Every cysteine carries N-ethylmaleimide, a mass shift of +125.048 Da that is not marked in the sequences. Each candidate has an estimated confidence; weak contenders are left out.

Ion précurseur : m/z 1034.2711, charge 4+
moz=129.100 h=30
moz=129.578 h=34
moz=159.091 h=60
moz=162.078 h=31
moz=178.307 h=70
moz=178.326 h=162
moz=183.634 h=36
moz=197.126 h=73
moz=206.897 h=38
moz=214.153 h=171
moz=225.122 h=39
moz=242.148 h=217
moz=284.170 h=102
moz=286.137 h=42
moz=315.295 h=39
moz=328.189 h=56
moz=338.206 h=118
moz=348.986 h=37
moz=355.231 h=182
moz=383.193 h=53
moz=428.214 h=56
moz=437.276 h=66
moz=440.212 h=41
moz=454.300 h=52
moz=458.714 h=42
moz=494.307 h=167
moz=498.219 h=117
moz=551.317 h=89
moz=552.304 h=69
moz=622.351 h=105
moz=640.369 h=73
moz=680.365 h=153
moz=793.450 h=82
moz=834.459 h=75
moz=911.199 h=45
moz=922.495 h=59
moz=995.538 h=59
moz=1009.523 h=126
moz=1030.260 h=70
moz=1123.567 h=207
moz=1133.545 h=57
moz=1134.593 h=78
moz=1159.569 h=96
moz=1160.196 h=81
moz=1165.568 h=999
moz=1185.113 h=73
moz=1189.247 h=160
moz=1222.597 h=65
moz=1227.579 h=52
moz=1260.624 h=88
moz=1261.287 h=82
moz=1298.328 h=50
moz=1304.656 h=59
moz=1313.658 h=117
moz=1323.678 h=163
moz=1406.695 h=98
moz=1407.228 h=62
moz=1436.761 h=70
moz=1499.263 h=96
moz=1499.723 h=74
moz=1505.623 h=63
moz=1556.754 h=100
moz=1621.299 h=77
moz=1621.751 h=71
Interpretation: QLIVDAPGVEDGQWEQTYDKPTGGILTVNSELGEPIHK
Estimated probability: 0.99
Other candidates: none in contention
Elemental formula: C183H285N47O62
Mass error: -1.0 ppm
Bond coverage: 22 of 37
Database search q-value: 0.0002
Marked peaks: [(284.170, "y(2) +HK"), (494.307, "y(4) +PI"), (680.365, "y(6) +GE"), (793.450, "y(7) +L"), (922.495, "y(8) +E"), (1009.523, "y(9) +S"), (1123.567, "y(10) +N"), (1323.678, "y(12) +TV"), (1436.761, "y(13) +L"), (995.538, "y(19)^2"), (1134.593, "y(21)^2 +YD"), (1185.113, "y(22)^2 +T"), (1313.658, "y(24)^2 +EQ"), (1406.695, "y(25)^2 +W"), (1499.263, "y(27)^2 +GQ"), (1556.754, "y(28)^2 +D"), (1621.299, "y(29)^2 +E"), (1165.568, "y(32)^3 +PGV"), (1189.247, "y(33)^3 +A"), (1227.579, "y(34)^3 +D"), (1260.624, "y(35)^3 +V"), (242.148, "b(2) +QL"), (355.231, "b(3) +I"), (454.300, "b(4) +V"), (640.369, "b(6) +DA"), (129.100, "y(1)-18"), (225.122, "b(2)-17"), (338.206, "b(3)-17"), (437.276, "b(4)-17"), (551.317, "b(5)-18"), (552.304, "b(5)-17"), (622.351, "b(6)-18"), (1304.656, "b(13)-18"), (214.153, "a(2)"), (286.137, "VDA internal"), (383.193, "VDAP internal"), (498.219, "PGVED internal"), (159.091, "imm W")]

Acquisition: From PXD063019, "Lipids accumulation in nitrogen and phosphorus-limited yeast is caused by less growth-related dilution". Organisms in this study: Yarrowia lipolytica and Rhodotorula toruloides. Sample conditions: strain: IFO0880; material: cells; method: label-free data-dependent acquisition, Orbitrap Fusion Lumos. Enzyme used for proteolysis: trypsin. Fragmentation by HCD.